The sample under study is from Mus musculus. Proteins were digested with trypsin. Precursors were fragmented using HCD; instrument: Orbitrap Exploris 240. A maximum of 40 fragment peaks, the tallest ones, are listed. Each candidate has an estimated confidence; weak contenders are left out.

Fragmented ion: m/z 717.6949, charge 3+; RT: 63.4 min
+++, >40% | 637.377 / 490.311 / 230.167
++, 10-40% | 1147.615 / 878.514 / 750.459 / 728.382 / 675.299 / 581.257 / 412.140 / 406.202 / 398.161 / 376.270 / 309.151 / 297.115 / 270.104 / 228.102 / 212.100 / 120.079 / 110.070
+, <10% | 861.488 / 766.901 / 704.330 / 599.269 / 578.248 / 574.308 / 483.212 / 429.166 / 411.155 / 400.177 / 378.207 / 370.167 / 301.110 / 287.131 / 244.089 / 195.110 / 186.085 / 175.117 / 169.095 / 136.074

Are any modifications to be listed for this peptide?
Yes. Present: a TMT 6/10/11-plex tag on K18.

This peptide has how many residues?
18 residues.

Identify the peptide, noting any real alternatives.
QGQDVAPPPNPGDQIFNK[+229.1629] (almost certain)

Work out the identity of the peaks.
y1 (376.270); y2 (490.311); y3 (637.377); y4 (750.459); y5 (878.514); y8 (1147.615); y8 2+ (574.308); y11 2+ (728.382); b2 (186.085); b4 (429.166); b6 (599.269); y5-NH3 (861.488); b3-NH3 (297.115); b4-H2O (411.155); b4-NH3 (412.140); b6-H2O (581.257); internal-AP (169.095); internal-PP (195.110); internal-PN (212.100); internal-QD (244.089); internal-PGD (270.104); internal-GQD (301.110); internal-PPN (309.151); internal-PGDQ (398.161); internal-GQDV (400.177); internal-PPPN (406.202); internal-PPNPGD (578.248); imm(F) (120.079); whole tag (230.167)

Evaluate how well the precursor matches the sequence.
Theoretical m/z = 717.7059, thus error = -15.4 ppm.

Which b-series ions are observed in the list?
b2, b4 and b6.

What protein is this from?
Microtubule-associated protein RP/EB family member 3 (Mapre3, Q6PER3), residues 131 to 148.